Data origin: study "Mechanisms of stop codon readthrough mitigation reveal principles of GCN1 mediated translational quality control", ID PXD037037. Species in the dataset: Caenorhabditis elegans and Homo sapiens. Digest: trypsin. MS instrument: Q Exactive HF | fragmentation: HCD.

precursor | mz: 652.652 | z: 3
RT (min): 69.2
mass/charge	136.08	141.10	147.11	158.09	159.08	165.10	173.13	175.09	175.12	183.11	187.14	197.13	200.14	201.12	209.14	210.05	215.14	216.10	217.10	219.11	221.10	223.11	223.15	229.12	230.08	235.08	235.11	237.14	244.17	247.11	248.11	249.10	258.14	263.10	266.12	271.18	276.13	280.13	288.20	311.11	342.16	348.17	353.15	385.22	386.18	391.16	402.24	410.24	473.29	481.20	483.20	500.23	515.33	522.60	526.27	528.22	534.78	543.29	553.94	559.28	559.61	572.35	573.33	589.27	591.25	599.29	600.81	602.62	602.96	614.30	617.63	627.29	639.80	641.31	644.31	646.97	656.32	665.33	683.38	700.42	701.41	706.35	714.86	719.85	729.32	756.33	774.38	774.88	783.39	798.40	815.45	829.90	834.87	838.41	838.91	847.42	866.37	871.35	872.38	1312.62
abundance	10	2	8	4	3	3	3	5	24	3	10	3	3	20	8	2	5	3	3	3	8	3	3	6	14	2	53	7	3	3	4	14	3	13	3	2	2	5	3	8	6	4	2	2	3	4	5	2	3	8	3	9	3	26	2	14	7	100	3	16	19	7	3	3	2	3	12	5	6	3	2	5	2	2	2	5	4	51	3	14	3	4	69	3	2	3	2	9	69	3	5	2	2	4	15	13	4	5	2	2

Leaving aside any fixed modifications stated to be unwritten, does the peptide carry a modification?
None to report.

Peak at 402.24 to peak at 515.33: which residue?
The separation is 113.09, consistent with leucine or isoleucine (L/I) at residue mass 113.08.

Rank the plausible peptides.
DFQHVEDNRDQGLNIR, high, 99%

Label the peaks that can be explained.
158.09 y1-NH3 | 175.12 y1 | 201.12 internal-VE-CO | 209.14 internal-HV-CO | 229.12 internal-VE | 235.11 a2 | 237.14 internal-HV | 263.10 b2 | 266.12 internal-QH | 271.18 y2-NH3 | 276.13 internal-FQ | 288.20 y2 | 385.22 y3-NH3 | 386.18 internal-DNR | 391.16 b3 | 402.24 y3 | 481.20 internal-HVED | 500.23 a4 | 515.33 y4 | 522.60 y13^3+ | 528.22 b4 | 534.78 y9-NH3^2+ | 543.29 y9^2+ | 572.35 y5 | 599.29 a5 | 600.81 y10^2+ | 614.30 y15^3+ | 627.29 b5 | 646.97 precursor-NH3^3+ | 656.32 y11-H2O^2+ | 665.33 y11^2+ | 683.38 y6-NH3 | 700.42 y6 | 706.35 y12-NH3^2+ | 714.86 y12^2+ | 756.33 b6 | 774.38 y13-H2O^2+ | 774.88 y13-NH3^2+ | 783.39 y13^2+ | 815.45 y7 | 834.87 b14^2+ | 838.41 y14-H2O^2+ | 838.91 y14-NH3^2+ | 847.42 y14^2+ | 871.35 b7 | 1312.62 y11-NH3